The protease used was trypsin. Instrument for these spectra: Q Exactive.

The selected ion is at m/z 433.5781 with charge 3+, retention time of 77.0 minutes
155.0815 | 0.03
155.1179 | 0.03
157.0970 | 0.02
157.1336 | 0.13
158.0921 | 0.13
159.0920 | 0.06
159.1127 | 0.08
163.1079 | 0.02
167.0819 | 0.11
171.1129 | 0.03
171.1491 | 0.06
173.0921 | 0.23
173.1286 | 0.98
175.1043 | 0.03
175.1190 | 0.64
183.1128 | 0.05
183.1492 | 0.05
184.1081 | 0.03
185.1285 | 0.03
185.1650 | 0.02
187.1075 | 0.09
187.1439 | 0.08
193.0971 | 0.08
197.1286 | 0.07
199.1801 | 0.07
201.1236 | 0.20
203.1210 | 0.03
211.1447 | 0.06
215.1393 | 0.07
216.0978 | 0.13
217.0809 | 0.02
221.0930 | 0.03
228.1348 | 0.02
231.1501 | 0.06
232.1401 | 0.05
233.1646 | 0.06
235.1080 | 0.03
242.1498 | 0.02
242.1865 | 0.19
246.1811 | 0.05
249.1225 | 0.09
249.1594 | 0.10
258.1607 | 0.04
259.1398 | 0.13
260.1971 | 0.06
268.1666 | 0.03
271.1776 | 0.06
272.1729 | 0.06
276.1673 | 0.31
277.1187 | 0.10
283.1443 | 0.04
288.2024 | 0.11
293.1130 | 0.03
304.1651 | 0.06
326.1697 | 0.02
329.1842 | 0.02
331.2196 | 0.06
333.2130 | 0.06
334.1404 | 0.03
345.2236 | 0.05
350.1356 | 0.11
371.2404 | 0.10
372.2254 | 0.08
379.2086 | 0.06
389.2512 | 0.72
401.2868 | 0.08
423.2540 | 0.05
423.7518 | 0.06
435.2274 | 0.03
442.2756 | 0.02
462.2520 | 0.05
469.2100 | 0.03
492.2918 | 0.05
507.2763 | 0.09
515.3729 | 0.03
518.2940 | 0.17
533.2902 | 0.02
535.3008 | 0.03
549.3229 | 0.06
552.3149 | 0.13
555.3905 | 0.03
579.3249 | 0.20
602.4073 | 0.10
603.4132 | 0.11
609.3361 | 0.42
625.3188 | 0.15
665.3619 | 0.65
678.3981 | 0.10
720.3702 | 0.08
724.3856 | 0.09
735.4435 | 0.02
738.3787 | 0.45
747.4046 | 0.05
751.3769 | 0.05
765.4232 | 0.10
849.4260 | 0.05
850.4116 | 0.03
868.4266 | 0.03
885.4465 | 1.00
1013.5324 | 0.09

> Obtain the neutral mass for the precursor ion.
Take the m/z, subtract 1.00728, multiply what remains by 3, and you get 1297.712 Da.

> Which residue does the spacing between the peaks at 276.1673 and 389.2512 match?
The residue matching the gap of 113.0839 is leucine or isoleucine (L/I), residue mass 113.0841.

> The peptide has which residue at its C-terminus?
That is arginine (R).

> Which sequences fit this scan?
TALKFEGYLTR - 99%

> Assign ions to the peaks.
  155.08 b2-H2O
  157.13 internal-AL-CO
  158.09 y1-NH3
  173.09 b2
  175.12 y1
  185.13 internal-AL
  187.14 internal-LT-CO
  193.10 internal-GY-CO
  197.13 internal-LT-H2O
  215.14 internal-LT
  221.09 internal-GY
  242.19 internal-LK
  249.12 internal-FE-CO
  259.14 y2-NH3
  268.17 b3-H2O
  276.17 y2
  277.12 internal-FE
  334.14 internal-FEG
  350.14 internal-EGY
  371.24 y3-H2O
  372.23 y3-NH3
  389.25 y3
  435.23 internal-GYLT
  507.28 y8^2+
  518.29 internal-LKFE
  552.31 y4
  609.34 y5
  720.37 y6-H2O
  738.38 y6
  747.40 b7
  868.43 y7-NH3
  885.45 y7

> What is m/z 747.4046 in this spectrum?
The peak at m/z 747.4046 belongs to b7, i.e. the first 7 residues (TALKFEG), charge 1+.

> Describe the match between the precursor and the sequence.
Error in ppm: +7.3 (calculated m/z 433.5750).

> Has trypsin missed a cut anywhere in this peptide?
1 missed, following K4.

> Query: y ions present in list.
y1, y2, y3, y4, y5, y6, y7 and y8.